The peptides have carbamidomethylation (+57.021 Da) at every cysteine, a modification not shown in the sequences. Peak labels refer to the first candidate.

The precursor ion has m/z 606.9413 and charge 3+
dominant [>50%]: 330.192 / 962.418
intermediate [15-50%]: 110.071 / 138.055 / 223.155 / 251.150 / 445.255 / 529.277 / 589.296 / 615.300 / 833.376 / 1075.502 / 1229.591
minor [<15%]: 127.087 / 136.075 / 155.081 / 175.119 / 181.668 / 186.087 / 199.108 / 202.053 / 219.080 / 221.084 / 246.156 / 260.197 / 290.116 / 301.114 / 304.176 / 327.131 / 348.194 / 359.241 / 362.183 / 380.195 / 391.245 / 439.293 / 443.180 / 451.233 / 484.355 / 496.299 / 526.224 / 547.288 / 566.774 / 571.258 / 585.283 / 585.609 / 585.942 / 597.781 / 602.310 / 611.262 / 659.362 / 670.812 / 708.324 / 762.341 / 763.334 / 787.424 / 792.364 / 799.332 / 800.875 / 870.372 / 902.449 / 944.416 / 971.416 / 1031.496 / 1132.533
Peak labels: y_1+ +R = 175.119 | y_2+ +A = 246.156 | y_3+ +I = 359.241 | y_4+ +H = 496.299 | y_5+ +Y = 659.362 | y_6+ +Q = 787.424 | y_7+ +D = 902.449 | y_8+ +E = 1031.496 | y_9+ +T = 1132.533 | y_9++ = 566.774 | y_10+ +P = 1229.591 | y_10++ = 615.300 | y_12++ +GE = 708.324 | y_14++ +AN = 800.875 | b_2+ +AM(ox) = 219.080 | b_3+ +A = 290.116 | y_11-H2O++ = 670.812 | y_14-NH3++ = 792.364 | b_2-CH4SO+ = 155.081 | b_6-CH4SO+ = 526.224 | precursor-CH4SO+++ = 585.609 | int NGE = 301.114 | int PTED = 443.180 | Imm-H = 110.071 | Imm-Y = 136.075 | precursor-CH4SO+++ isotope = 585.942
Top hit: AM(ox)ANGEPTEDQYHIAR - very strong, 99%
Mods: oxidation on M2
Chemical formula: C75H115N23O28S
Monoisotopic mass: 1817.8003 Da
Precursor error: +1.0 ppm
Intensity explained: 28%
Backbone bonds with an ion: 13 of 15
Protein match: HTH-type transcriptional repressor KstR (kstR, P96856)
Position in protein: 164-179
Species: Mycobacterium tuberculosis
Neutral mass: 1817.802 Da
Probable co-eluting peptide: HLEACPGCLR (2+), giving b_2+ = 251.150 | b_3+ = 380.195 | b_4+ = 451.233 | y_5+ = 602.310 | b_5+ = 611.262 | y_6+ = 762.341 | y_7+ = 833.376 | y_8+ = 962.418 | y_9+ = 1075.502

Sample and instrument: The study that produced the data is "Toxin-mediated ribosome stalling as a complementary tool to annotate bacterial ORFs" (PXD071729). Sample from Mycobacterium tuberculosis H37Rv. The peptides come from proteins digested with trypsin. Tandem mass spectra were obtained on Orbitrap Eclipse.